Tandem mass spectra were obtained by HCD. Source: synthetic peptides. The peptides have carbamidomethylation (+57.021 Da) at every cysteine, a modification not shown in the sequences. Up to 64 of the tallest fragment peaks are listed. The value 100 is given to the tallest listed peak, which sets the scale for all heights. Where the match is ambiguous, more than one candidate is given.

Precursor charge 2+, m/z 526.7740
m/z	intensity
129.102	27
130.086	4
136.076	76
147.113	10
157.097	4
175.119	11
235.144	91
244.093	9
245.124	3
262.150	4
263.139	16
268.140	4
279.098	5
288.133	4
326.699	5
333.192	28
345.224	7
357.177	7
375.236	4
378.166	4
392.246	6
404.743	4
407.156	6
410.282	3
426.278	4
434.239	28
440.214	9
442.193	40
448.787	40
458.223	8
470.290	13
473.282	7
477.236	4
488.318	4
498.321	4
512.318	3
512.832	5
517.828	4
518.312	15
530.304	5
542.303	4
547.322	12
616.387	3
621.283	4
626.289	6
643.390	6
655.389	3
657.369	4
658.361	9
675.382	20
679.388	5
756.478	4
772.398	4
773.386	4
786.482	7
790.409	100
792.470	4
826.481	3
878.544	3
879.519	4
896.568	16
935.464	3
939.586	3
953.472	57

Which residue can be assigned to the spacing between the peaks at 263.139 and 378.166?
The distance between the peaks is 115.027, which fits the residue mass of aspartate (D), 115.027.

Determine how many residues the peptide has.
Residues: 8.

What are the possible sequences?
VYDQLTWK
Reliability: high

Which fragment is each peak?
147.113 y1 | 333.192 y2 | 434.239 y3 | 547.322 y4 | 675.382 y5 | 790.409 y6 | 953.472 y7 | 477.236 y7^2+ | 263.139 b2 | 378.166 b3 | 129.102 y1-18 | 130.086 y1-17 | 657.369 y5-18 | 658.361 y5-17 | 772.398 y6-18 | 773.386 y6-17 | 935.464 y7-18 | 235.144 a2 | 244.093 int. DQ | 279.098 int. YD | 288.133 int. TW | 357.177 int. DQL | 407.156 int. YDQ | 458.223 int. DQLT | 136.076 Imm-Y

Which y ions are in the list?
y1, y2, y3, y4, y5, y6 and y7.

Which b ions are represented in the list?
b2 and b3.

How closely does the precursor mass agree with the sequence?
The calculated m/z comes out at 526.7742, for an error of -0.4 ppm.